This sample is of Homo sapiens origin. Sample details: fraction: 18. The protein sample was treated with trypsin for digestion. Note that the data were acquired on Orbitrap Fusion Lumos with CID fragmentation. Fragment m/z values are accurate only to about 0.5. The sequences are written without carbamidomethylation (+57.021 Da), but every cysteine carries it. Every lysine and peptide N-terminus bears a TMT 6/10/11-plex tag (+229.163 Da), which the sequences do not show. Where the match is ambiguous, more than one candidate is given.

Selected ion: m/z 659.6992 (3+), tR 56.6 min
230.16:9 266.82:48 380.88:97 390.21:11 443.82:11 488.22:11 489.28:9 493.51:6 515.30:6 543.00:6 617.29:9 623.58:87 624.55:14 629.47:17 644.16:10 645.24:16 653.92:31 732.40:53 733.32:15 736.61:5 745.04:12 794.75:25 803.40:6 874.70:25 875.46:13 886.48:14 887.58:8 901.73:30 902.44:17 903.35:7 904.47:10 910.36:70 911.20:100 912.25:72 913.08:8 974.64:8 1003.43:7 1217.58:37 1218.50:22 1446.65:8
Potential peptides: {"CVQDATVVDVEKR": "99%"}
PTMs: only the fixed ones
Elemental formula: C78[13C]8H147N21[15N]2O27S
Share of listed intensity explained: 59%
Bonds covered: 10 of 12
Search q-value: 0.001
Protein match: SH3 and PX domain-containing protein 2A (SH3PXD2A, Q5TCZ1)
Organism: Homo sapiens
Observed mass: 1976.076 Da
Cleavage: one end was not made by the enzyme
Residues whose order the peaks leave open: V8-D9, V10-E11
Ion assignments: y2++ (266.82); y4++ (380.88); b1 (390.21); b6-H2O++ (443.82); y6++ (488.22); b7-H2O++ (493.51); y2-NH3 (515.30); b8-H2O++ (543.00); b3 (617.29); y9++ (623.58); p-H2O+++ (653.92); b4 (732.40); b4 isotope (733.32); y11++ (745.04); y12++ (794.75); b5 (803.40); b6-H2O (886.48); b6-H2O isotope (887.58); b12++ (901.73); b6 (904.47); y6 (974.64); b7 (1003.43); b9 (1217.58); b9 isotope (1218.50)